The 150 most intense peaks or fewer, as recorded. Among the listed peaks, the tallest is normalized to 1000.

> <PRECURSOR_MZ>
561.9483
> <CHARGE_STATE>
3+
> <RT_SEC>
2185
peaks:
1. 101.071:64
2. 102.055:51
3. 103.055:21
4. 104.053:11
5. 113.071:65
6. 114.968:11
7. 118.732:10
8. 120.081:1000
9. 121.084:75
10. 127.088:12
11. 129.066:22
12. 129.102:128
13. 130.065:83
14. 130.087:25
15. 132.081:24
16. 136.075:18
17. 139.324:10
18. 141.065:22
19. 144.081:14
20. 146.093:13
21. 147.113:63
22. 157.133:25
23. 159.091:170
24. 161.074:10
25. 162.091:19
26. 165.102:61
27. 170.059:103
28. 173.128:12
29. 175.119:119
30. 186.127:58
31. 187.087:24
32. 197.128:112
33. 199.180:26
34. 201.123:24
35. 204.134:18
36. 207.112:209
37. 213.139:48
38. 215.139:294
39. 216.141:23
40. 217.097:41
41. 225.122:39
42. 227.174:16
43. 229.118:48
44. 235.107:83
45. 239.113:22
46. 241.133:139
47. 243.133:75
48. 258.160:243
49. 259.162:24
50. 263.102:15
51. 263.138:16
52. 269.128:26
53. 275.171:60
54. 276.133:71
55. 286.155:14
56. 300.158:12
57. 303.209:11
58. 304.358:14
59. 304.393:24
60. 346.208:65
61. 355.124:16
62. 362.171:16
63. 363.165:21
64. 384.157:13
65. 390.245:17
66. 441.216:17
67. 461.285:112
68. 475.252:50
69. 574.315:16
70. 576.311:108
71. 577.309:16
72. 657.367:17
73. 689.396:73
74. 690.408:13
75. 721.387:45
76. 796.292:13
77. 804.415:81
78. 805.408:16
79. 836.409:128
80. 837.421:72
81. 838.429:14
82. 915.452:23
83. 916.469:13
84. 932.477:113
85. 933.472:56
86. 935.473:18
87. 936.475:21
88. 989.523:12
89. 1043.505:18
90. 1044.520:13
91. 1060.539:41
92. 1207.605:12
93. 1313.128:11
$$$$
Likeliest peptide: ELFSFQQDLDASKR
P(correct): 99%
Error: -2.0 ppm; Matched intensity: 53%; Backbone bonds with an ion: 11 of 13
Identified fragments:
m/z 120.081: immonium F
m/z 215.139: a2
m/z 207.112: int(FS-CO)
m/z 175.119: y1
m/z 932.477: y8
m/z 461.285: y4
m/z 576.311: y5
m/z 235.107: int(FS)
m/z 804.415: y7
m/z 121.084: immonium F M+1
m/z 243.133: b2
m/z 689.396: y6
m/z 276.133: int(FQ)
m/z 101.071: immonium Q
m/z 102.055: a1
m/z 229.118: int(DL)
m/z 217.097: int(FS-H2O)
m/z 1060.539: y9
m/z 225.122: b2-H2O
m/z 201.123: int(DL-CO)
m/z 915.452: y8-NH3
m/z 216.141: a2 M+1
m/z 363.165: int(SFQ)
m/z 1043.505: y9-NH3
m/z 390.245: y3
m/z 577.309: y5 M+1
m/z 1207.605: y10
m/z 303.209: y2

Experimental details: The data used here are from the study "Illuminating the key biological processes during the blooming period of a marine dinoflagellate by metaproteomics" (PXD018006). The analysed material came from Prorocentrum donghaiense. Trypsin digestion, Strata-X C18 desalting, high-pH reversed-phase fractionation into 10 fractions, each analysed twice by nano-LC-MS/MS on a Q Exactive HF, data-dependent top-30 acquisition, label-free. Sample conditions: material: cells (field phytoplankton); setting: coastal sea, dinoflagellate bloom area; extract: tryptic peptides, high-pH reversed-phase fraction. Digestion was done with trypsin. The instrument in this experiment was Q Exactive HF; ions were fragmented by HCD.